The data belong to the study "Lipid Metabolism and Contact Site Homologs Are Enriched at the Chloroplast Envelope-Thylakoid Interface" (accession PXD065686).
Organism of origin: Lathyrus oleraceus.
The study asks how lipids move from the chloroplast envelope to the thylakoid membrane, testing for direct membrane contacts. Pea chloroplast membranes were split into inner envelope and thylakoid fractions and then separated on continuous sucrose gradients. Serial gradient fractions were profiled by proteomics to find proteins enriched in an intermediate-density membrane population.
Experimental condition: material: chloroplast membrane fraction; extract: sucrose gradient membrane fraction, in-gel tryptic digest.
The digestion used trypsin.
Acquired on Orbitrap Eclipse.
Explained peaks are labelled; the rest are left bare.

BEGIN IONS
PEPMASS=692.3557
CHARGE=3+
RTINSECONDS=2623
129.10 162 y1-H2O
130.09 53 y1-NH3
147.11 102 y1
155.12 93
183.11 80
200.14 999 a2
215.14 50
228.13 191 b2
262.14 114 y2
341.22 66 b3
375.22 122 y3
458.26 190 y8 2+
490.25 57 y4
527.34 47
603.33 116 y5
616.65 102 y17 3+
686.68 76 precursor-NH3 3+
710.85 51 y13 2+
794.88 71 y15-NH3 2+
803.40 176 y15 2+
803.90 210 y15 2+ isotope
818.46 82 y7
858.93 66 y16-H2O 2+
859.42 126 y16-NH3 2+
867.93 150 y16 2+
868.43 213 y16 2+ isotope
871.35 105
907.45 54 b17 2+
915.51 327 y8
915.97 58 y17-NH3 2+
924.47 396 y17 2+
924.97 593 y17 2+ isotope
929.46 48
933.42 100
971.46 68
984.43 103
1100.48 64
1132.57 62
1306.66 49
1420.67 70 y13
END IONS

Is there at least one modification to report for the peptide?
No reportable modification.

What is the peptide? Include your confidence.
NILEGKDSSSEPSKLDLDK
Estimated confidence: very high, 99%